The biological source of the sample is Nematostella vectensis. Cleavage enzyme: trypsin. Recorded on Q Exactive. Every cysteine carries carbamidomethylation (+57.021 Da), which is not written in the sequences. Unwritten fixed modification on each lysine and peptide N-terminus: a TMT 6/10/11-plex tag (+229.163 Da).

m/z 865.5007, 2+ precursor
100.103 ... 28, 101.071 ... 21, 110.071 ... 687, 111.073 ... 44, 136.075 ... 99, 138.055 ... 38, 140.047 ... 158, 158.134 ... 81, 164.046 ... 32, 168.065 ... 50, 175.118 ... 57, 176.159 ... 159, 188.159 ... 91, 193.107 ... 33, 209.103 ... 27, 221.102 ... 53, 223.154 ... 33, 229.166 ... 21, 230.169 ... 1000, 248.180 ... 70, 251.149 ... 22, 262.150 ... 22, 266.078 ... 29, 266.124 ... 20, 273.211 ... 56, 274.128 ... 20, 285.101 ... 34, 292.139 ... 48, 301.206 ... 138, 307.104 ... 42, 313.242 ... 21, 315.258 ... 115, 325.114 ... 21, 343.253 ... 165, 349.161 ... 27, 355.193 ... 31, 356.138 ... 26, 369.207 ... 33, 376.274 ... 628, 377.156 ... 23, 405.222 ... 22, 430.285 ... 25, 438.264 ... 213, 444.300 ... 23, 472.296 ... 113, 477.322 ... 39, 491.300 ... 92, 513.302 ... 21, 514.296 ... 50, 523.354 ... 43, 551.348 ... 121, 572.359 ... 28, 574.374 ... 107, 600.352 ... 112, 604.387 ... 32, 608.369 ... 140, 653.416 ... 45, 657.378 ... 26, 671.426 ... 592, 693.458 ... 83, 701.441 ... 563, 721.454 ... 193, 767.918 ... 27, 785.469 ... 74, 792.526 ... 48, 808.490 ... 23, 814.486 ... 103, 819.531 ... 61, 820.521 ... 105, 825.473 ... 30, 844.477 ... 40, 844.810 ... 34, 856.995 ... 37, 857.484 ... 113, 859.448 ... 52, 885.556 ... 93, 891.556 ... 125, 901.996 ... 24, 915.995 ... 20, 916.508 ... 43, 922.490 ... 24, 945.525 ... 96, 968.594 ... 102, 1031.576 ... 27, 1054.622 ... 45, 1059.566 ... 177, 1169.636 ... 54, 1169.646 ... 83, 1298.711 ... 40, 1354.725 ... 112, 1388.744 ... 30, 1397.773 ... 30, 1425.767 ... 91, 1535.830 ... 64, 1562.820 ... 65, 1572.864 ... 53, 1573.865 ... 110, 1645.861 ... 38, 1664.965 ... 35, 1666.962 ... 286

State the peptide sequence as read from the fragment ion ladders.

The precursor at m/z 865.5007 with charge 2+ has a neutral mass of 1728.987 Da.

y series, C-terminal end first, starting from the mass of water plus a proton (19.018):
y1 376.274: +357.256 = K(+229.16)
y2 477.322: +101.048 = T
y3 574.374: +97.052 = P
y4 671.426: +97.052 = P
y5 785.469: +114.043 = N
y6 916.508: +131.039 = M
The gap from the last y ion to the whole peptide (MH+) is 813.49, which corresponds to a stretch of undetermined residues

b-ion series, N-terminus onward, starting at 1.007 (a proton):
b1 343.253: +342.246 = L/I with the terminal +229.16
b2 472.296: +129.043 = E
b3 600.352: +128.056 = Q
b5 814.486: +214.134 = a gap consistent with L/I + T
b6 945.525: +131.039 = M
b7 1059.566: +114.041 = N
b 1354.725: +295.159 = a stretch of undetermined residues
Taking water and the last b ion from MH+ leaves 357.26 = K(+229.16)

Sequence with mass gaps: LEQ(214.134 Da)MNPPTK. Read L as L or I.

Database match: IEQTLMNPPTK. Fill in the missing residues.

Gap 214.134 -> TL (214.132)
Calculated mass 1728.985 Da; observed 1728.987 Da.

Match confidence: confident
Fragment annotation:
- 376.274: y1+
- 477.322: y2+
- 574.374: y3+
- 671.426: y4+
- 785.469: y5+
- 916.508: y6+
- 343.253: b1+
- 472.296: b2+
- 600.352: b3+
- 814.486: b5+
- 945.525: b6+
- 1059.566: b7+
- 1354.725: b10+
- 653.416: y4-H2O+
- 315.258: a1+
- 444.300: a2+
- 572.359: a3+
- 1031.576: a7+
- 101.071: Q immonium
- 230.169: tag ion